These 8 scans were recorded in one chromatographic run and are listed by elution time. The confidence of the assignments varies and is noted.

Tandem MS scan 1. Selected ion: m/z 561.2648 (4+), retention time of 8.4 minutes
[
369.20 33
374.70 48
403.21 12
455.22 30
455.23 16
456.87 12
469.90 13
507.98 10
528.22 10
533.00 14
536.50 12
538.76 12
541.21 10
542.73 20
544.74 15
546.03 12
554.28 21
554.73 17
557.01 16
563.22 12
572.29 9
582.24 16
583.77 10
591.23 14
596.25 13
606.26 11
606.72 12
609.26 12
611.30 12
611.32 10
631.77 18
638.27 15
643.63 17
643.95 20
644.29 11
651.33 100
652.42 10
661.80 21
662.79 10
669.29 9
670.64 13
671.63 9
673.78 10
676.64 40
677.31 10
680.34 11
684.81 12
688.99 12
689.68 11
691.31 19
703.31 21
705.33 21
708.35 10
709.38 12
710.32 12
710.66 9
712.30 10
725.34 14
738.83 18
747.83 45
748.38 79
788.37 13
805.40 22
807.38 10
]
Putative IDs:
#1 [Carbamidomethyl]-LTVASHEEM[Oxidation]HNTAPPGQGHR 60%
#2 LTVASHEEM[Oxidation]H[Carbamidomethyl]NTAPPGQGHR 5%
#3 LTVASH[Carbamidomethyl]EEM[Oxidation]HNTAPPGQGHR 5%
Too few site-determining ions to place the modification firmly.
Assigned peaks (best match): y3 369.20, y7^2 374.70, y5 554.28, prec-NH3^4 557.01, b18^3 644.29, y6 651.33, b11^2 661.80, y19^3 691.31, b12-H2O^2 703.31, b12^2 712.30, b13-H2O^2 738.83, b13^2 747.83, y7 748.38

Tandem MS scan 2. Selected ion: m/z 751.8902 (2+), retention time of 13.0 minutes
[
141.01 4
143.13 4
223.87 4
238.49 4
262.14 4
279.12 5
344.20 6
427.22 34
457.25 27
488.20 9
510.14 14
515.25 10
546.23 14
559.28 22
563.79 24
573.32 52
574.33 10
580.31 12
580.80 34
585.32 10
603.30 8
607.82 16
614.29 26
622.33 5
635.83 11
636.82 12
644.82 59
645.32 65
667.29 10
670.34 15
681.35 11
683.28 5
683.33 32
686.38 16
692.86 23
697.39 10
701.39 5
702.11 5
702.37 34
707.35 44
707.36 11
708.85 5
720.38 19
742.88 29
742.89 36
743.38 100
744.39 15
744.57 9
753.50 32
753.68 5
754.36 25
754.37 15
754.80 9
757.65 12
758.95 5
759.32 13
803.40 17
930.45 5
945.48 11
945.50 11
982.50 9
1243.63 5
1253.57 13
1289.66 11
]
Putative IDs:
#1 TLQNTKDQ[Deamidated]PTIDK 90%
Chemical formula: C63H107N17O25
Error: +2.3 ppm
Bond coverage: 8 of 12
Protein's organism: Bos taurus
Assigned peaks: y2 262.14, int. PTID 427.22, b4 457.25, y5 573.32, y10^2 580.80, y11-H2O^2 635.83, y11^2 644.82, y11^2 13C 645.32, b6 686.38, y12-NH3^2 692.86, y6 702.37, prec-H2O^2 742.89, prec-NH3^2 743.38, b8 930.45, y8 945.48

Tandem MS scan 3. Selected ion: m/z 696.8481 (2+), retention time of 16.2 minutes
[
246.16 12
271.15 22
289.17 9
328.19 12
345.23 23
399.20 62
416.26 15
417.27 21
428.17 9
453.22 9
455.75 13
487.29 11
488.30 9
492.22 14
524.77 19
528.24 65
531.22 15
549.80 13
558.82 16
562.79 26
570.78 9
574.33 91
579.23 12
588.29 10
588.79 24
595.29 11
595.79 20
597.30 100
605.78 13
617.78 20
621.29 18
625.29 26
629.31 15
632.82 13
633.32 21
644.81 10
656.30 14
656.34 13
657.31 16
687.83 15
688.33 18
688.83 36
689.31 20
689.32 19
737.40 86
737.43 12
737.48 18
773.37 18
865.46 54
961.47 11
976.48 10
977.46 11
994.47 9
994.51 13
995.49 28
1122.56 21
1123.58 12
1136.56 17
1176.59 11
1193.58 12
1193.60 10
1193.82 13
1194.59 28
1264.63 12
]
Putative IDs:
#1 [Carbamidomethyl]-AAAQEQYSAAVAR 90%
Chemical formula: C58H93N19O21
Error: +1.7 ppm
Bond coverage: 10 of 12
Protein's organism: Bos taurus
Assigned peaks: y2 246.16, b3 271.15, y3-NH3 328.19, y3 345.23, b4 399.20, y4 416.26, b5 528.24, y6 574.33, y11-H2O^2 588.29, y11-NH3^2 588.79, y11^2 597.30, y12^2 632.82, b6 656.30, prec-H2O^2 687.83, prec-NH3^2 688.33, y7 737.40, y8 865.46, y9-H2O 976.48, y9-NH3 977.46, y9 994.51, y10 1122.56, y11 1193.60, y12 1264.63

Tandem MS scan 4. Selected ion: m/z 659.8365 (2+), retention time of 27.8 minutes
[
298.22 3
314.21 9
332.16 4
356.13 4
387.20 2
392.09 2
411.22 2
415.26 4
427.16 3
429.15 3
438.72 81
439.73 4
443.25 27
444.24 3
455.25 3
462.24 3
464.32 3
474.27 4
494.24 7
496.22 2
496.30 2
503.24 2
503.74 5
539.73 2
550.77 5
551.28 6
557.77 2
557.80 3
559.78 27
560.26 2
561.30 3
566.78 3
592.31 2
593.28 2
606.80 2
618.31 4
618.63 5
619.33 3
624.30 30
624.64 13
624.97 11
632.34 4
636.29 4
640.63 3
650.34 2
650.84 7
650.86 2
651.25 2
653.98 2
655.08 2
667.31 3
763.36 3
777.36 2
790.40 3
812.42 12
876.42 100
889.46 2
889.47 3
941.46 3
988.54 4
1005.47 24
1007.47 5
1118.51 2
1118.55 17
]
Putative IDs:
#1 TVIEPM[Oxidation]ASEGLR 75%
Assigned peaks: b3 314.21, a4 415.26, y8^2 438.72, b4 443.25, y4 474.27, y9-H2O^2 494.24, y9^2 503.24, y10-H2O^2 550.77, y10^2 559.78, y5 561.30, y6 632.34, prec-H2O^2 650.84, y8-CH4SO 812.42, y8 876.42, y9 1005.47, y10 1118.55

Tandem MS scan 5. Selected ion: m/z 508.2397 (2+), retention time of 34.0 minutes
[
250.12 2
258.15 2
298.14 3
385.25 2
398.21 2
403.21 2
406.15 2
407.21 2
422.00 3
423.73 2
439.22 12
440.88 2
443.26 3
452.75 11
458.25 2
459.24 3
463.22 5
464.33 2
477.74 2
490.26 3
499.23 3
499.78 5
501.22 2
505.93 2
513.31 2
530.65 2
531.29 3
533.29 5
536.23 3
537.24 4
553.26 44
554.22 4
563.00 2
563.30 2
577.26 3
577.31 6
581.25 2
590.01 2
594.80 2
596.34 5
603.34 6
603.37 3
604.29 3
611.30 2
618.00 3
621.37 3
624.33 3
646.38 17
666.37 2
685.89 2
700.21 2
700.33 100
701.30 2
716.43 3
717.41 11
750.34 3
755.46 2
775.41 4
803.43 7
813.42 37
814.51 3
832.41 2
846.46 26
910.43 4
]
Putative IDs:
#1 DSLFNYQ[Deamidated]K 95%
Chemical formula: C46H66N10O16
Error: -1.0 ppm
Bond coverage: 4 of 7
Protein's organism: Bos taurus
Assigned peaks: y2-H2O 258.15, b3-H2O 298.14, y6^2 407.21, y3 439.22, prec-H2O^2 499.23, y4-NH3 536.23, y4 553.26, b5 577.26, y5 700.33, y6 813.42

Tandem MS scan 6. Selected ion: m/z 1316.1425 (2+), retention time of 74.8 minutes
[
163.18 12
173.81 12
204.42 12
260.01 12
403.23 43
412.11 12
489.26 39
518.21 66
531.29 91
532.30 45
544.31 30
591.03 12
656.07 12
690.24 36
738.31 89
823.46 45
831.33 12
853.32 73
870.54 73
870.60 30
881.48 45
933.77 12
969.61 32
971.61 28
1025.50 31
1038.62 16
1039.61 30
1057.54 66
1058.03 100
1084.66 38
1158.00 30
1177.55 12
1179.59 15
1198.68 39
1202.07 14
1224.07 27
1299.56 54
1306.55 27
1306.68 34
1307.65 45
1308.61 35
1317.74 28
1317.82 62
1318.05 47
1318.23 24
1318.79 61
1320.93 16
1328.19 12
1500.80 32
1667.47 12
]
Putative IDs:
#1 SVSEN[Deamidated]GYDPQQNLNDVLLLQLDR 80%
Assigned peaks: y3 403.23, b5 518.21, y4 531.29, b7 738.31, b8 853.32, y7 870.54, y15-NH3^2 881.48, y8 969.61, y18^2 1057.54, y18^2 13C 1058.03, y20^2 1179.59, y10 1198.68, prec-NH3^2 1307.65

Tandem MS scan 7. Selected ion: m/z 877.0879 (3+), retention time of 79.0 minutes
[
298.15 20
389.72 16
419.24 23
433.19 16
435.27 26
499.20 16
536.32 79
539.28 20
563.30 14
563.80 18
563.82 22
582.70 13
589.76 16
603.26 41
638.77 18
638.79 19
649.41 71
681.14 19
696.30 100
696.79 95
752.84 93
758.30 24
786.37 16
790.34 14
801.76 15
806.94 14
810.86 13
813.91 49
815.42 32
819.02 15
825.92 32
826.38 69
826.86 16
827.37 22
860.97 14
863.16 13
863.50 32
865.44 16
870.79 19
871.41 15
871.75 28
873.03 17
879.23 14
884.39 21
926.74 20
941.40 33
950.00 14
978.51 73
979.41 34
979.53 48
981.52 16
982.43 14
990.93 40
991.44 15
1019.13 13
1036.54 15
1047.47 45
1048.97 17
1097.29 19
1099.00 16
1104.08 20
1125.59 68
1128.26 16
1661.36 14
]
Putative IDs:
#1 KGM[Dioxidation]GQTETNPEADLFDDVITFIR 80%
Assigned peaks: b8^2 433.19, y3 435.27, y4 536.32, y9^2 563.30, y9^2 13C 563.80, b11^2 603.26, b12^2 638.77, y5 649.41, b13^2 696.30, b14^2 752.84, y14^2 825.92, b15^2 826.38, y7 863.50, prec-NH3^3 871.41, prec-NH3^3 13C 871.75, b17^2 941.40, y8 978.51, b9 979.41, b18^2 990.93, b19^2 1047.47, y9 1125.59

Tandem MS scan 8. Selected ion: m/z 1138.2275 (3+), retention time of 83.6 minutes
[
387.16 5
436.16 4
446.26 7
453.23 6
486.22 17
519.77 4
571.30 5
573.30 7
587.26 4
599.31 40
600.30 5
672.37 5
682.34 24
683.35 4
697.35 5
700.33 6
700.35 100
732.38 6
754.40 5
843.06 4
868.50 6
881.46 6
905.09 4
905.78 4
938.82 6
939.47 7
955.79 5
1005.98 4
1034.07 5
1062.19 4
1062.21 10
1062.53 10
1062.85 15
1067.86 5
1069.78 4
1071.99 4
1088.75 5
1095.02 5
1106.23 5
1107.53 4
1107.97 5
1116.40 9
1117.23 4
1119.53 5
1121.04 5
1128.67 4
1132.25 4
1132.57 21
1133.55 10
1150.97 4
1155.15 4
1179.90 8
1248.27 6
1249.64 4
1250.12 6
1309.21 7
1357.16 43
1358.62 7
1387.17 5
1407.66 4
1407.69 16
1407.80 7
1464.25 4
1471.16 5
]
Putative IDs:
#1 VEQELTPDM[Dioxidation]LQEWLDELTETLLVVHM[Oxidation]PR 20%
#2 VEQELTPDMLQEW[Dioxidation]LDELTETLLVVHM[Oxidation]PR 10%
Too few site-determining ions to place the modification firmly.
Assigned peaks (best match): b4 486.22, a5 571.30, b5 599.31, b6-H2O 682.34, b6 700.35, y6 754.40, y26^3 1062.19, y26^3 13C 1062.53, prec-NH3^3 1132.57, y22^2 1357.16, y23^2 1407.69, y24^2 1464.25

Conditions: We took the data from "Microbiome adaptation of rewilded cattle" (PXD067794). The sample analysed here came from Bos taurus. The study examines the gut microbiome of a herd of rewilded cattle foraging on forest plants, grasses and seaweeds, using metagenomics, metaproteomics and plant DNA sequencing. Faecal samples from one collection period were analysed by metaproteomics to see which forages are digested and how microbial functions look. Microbial cells washed off faeces with tert-butanol/Tween buffer, bead-beaten in SDS lysis buffer, cleaned by SDS-PAGE, in-gel trypsin digestion; nano-LC-MS/MS on a timsTOF Pro. Sample details: material: feces; setting: rewilded free-ranging herd, forest and coastal foraging; extract: microbial cell protein, in-gel tryptic digest. The peptides result from digestion with trypsin. The experiment used timsTOF Pro as its mass spectrometer.